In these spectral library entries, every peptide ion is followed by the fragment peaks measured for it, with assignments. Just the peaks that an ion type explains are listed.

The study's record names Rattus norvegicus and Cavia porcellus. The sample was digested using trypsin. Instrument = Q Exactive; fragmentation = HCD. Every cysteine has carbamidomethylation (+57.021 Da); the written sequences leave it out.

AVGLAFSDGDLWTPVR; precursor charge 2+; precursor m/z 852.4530
120.081; 100% imm F
143.119; 39% a2
158.093; 10% y1-NH3
159.092; 18% imm W
171.114; 45% b2
175.120; 49% y1
200.140; 7% a3
228.135; 39% b3
242.151; 22% int. GLA
274.188; 12% y2
280.167; 11% int. TPV-H2O
286.142; 8% int. GDL
298.178; 8% int. TPV
313.225; 10% a4
341.221; 7% b4
354.215; 8% y3-NH3
371.242; 14% y3
472.294; 15% y4
771.460; 22% y6
943.503; 19% y8
1058.541; 10% y9
1145.555; 14% y10
1292.637; 12% y11
1363.662; 10% y12
Reliability: 99%